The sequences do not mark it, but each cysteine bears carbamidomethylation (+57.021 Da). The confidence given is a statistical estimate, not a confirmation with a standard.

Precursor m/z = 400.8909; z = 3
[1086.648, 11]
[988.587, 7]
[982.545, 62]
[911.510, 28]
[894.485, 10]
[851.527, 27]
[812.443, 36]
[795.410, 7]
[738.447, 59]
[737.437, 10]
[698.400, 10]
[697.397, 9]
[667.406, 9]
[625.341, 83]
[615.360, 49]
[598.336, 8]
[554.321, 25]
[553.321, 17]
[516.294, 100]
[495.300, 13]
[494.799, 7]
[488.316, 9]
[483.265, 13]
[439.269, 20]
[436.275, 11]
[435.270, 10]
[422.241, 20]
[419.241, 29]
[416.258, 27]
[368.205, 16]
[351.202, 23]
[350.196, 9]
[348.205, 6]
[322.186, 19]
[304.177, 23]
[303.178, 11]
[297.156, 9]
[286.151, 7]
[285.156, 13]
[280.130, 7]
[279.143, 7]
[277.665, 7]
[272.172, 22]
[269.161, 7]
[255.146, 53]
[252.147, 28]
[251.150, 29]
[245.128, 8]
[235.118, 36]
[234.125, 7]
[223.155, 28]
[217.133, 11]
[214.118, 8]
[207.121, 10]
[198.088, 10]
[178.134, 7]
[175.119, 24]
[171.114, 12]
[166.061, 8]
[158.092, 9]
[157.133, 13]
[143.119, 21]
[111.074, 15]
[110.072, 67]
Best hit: GAAPPPPPPMIR
Estimated confidence: 0.80
Annotated peaks:
ion	m/z
y4	516.294
y3	419.241
y1	175.119
b4	297.156
y1-NH3	158.092
a4	269.161
b4-H2O	279.143

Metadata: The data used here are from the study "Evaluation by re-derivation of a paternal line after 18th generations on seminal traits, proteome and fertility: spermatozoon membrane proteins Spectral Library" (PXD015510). The sample was taken from Oryctolagus cuniculus cuniculus. Sample details: strain: paternal line R; material: spermatozoa. The enzyme used for digestion was trypsin. Spectra from TripleTOF 5600.